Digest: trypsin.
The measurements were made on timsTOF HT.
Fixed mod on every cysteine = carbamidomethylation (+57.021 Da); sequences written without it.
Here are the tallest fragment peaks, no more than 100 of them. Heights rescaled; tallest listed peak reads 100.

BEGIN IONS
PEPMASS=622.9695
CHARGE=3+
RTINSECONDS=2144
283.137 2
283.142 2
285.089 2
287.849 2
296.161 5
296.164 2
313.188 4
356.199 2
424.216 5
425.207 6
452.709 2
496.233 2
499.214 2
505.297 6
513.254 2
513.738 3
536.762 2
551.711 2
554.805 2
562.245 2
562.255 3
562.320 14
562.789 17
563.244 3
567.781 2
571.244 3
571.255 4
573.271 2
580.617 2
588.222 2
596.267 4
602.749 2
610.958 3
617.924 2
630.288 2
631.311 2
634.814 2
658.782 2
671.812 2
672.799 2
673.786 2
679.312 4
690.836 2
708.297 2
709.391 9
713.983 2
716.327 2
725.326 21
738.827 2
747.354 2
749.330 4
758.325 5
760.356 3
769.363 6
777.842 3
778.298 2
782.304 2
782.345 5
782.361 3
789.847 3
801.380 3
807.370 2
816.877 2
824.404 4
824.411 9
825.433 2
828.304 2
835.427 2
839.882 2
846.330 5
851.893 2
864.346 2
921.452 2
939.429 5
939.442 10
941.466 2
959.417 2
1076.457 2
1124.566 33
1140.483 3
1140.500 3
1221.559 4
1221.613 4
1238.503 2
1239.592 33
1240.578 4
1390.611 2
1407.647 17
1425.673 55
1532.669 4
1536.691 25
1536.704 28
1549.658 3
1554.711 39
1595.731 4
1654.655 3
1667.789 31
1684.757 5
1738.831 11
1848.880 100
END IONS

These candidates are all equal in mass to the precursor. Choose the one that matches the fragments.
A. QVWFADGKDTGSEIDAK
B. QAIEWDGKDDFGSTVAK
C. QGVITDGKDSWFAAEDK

QAIEWDGKDDFGSTVAK, choice B.

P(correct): 99%
Marked peaks: 296.161 b3-NH3 | 313.188 b3 | 424.216 b4-H2O | 425.207 b4-NH3 | 505.297 y5 | 513.738 b9-NH3²⁺ | 562.320 y6 | 562.789 y11²⁺ | 571.244 b10-NH3²⁺ | 672.799 b12-H2O²⁺ | 709.391 y7 | 725.326 b13²⁺ | 777.842 y14²⁺ | 782.345 b7-H2O | 816.877 b15-NH3²⁺ | 824.411 y8 | 851.893 b16-H2O²⁺ | 939.442 y9 | 1124.566 y11 | 1140.500 b10-H2O | 1221.559 y12-H2O | 1239.592 y12 | 1407.647 y13-H2O | 1425.673 y13 | 1532.669 b14-H2O | 1536.691 y14-H2O | 1554.711 y14 | 1667.789 y15 | 1738.831 y16